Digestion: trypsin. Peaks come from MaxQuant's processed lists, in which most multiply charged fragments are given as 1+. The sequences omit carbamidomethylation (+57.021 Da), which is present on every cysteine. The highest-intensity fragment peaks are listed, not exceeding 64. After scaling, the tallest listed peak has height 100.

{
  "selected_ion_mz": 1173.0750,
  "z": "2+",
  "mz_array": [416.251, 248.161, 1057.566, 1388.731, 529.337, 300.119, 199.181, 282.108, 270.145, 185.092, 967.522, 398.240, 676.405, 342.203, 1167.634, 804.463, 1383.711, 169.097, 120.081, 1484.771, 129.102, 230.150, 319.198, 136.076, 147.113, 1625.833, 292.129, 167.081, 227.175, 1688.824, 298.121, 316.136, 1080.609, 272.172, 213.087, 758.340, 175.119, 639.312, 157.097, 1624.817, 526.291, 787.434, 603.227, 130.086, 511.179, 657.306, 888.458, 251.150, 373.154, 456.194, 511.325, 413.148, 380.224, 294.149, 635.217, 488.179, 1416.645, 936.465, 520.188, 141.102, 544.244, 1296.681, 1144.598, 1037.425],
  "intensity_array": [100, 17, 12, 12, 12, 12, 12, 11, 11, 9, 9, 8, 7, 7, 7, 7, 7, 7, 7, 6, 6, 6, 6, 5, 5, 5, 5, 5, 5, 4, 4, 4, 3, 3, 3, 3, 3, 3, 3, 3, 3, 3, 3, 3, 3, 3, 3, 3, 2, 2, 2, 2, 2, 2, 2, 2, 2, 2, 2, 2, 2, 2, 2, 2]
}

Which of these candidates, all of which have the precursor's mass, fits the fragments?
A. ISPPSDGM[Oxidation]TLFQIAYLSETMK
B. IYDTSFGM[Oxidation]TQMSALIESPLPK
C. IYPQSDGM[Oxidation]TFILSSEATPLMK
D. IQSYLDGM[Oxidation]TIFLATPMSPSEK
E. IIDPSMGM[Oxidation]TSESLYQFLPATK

IIDPSMGM[Oxidation]TSESLYQFLPATK, candidate E.

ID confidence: 0.98
Explained peaks: F immonium (120.081), y1-18 (129.102), y1-17 (130.086), Y immonium (136.076), int. PA-28 (141.102), y1 (147.113), int. PS-28 (157.097), int. PS-18 (167.081), int. PA (169.097), int. PS (185.092), a2 (199.181), int. DP (213.087), b2 (227.175), y2-18 (230.150), y2 (248.161), int. PAT (270.145), int. DPS-18 (282.108), int. YQ (292.129), int. DPS (300.119), y3 (319.198), b3 (342.203), int. PSMG (373.154), y4-18 (398.240), y4 (416.251), y5-18 (511.325), int. PSMGM[Oxidation] (520.188), b5 (526.291), y5 (529.337), b6-18 (639.312), y6 (676.405), y7-17 (787.434), y7 (804.463), y8 (967.522), y9 (1080.609), y10 (1167.634), y11 (1296.681), y12 (1383.711), y13 (1484.771), y15-64 (1624.817), y15-64 isotope (1625.833), y15 (1688.824)